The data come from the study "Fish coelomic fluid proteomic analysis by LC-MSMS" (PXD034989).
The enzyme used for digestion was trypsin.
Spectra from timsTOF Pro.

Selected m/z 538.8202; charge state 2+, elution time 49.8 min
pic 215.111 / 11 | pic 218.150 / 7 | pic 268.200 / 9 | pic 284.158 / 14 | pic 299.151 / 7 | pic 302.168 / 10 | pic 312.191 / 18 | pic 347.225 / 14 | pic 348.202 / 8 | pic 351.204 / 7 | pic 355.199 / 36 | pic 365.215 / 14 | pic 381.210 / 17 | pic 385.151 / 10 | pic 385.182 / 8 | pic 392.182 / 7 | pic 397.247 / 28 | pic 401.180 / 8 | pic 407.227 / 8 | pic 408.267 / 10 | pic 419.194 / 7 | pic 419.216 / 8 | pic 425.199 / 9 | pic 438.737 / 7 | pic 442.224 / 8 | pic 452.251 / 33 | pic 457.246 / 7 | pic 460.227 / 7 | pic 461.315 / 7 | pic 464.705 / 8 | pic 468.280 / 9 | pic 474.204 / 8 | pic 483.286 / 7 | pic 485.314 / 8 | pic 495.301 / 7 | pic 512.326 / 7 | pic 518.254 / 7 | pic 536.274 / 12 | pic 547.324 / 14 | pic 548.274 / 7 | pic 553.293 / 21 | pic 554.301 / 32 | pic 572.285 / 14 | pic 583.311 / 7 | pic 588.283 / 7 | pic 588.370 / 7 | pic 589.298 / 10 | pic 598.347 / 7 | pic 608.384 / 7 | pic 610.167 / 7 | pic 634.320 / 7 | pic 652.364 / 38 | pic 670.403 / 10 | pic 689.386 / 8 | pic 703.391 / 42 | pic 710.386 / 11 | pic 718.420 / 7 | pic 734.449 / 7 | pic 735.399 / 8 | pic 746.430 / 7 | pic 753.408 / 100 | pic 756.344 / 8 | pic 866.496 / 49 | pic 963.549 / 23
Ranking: {"LPITVTAYAK": "99%"}
Calculated monoisotopic mass: 1075.6277 Da
Precursor mass error: -1.8 ppm
Intensity explained: 40%
Backbone bonds with an ion: 8 of 9
From protein: Vitellogenin-like isoform X1 (LOC109050330, A0A9Q9XQA6)
Protein positions: 1288-1297
Measured neutral mass: 1075.626 Da
Marked peaks:
m/z 218.15: y2
m/z 284.16: internal TVT-H2O
m/z 302.17: internal TVT
m/z 312.19: internal PIT
m/z 381.21: y3
m/z 452.25: y4
m/z 536.27: y5-NH3
m/z 553.29: y5
m/z 652.36: y6
m/z 735.40: y7-H2O
m/z 753.41: y7
m/z 866.50: y8
m/z 963.55: y9